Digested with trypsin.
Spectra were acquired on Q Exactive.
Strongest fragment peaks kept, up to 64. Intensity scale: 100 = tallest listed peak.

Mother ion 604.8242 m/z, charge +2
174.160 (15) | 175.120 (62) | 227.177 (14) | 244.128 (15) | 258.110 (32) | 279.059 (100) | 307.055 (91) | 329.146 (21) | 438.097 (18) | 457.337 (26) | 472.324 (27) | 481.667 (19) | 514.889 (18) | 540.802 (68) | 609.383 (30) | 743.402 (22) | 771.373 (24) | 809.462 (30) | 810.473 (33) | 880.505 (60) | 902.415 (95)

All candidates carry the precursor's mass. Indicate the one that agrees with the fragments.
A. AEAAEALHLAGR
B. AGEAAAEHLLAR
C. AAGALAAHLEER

The answer is B.

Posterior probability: 99%
Peak identities: 175.120 y1, 227.177 int. LL, 258.110 b3, 329.146 b4, 472.324 y4, 540.802 y10++, 609.383 y5, 809.462 y7, 880.505 y8